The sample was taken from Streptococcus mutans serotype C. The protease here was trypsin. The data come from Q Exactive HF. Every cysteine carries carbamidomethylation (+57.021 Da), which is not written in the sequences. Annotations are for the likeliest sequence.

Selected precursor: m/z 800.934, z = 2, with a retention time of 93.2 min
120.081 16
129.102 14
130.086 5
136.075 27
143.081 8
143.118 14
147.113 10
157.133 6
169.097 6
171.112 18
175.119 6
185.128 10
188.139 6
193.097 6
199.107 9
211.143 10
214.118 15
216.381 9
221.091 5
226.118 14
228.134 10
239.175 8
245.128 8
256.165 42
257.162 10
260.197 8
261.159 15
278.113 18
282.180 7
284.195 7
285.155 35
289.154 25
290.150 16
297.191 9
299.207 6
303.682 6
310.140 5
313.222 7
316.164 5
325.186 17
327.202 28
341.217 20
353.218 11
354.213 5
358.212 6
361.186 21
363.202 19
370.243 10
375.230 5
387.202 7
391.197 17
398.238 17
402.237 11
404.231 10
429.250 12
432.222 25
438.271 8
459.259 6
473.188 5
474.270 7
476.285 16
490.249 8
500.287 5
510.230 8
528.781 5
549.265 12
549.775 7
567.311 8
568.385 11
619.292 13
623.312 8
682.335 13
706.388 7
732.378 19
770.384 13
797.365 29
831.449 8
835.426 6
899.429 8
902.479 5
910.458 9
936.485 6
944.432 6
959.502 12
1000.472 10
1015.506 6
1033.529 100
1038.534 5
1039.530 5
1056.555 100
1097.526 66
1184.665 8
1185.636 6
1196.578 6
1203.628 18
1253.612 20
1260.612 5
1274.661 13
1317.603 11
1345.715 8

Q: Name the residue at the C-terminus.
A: The residue is lysine (K).

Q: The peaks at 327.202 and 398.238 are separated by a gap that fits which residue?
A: A difference of 71.036 is observed; it matches alanine (A), residue mass 71.037.

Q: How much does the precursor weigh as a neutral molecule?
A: The calculation (m/z − 1.00728) × 2 returns 1599.853 Da.

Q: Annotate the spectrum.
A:
120.081: F immonium
129.102: y1-18
130.086: y1-17
143.081: b2
147.113: y1
226.118: internal PGA
228.134: internal GAV
256.165: b3
260.197: y2
290.150: internal AAF
299.207: a4
316.164: internal AFP
325.186: internal PGAV
327.202: b4
370.243: a5
387.202: internal AAFP
398.238: b5
438.271: internal PGAVL
473.188: internal LEDD
490.249: y4
528.781: y10^2+
567.311: internal PGAVLE
619.292: y5
732.378: y6
831.449: y7
902.479: y8
959.502: y9
1039.530: y10-17
1056.555: y10
1203.628: y11
1274.661: y12

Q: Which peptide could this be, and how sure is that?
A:
1. AAIAAFPGAVLEDDIK (99%)
Probable second peptide in the scan: GLIGYPTEFLSM(+15.99)TR (2+), giving b2 171.112, y1 175.119, b3 284.195, b4 341.217, y4 510.230, y6 770.384, y7 899.429, y8 1000.472, y9 1097.526, y11 1317.603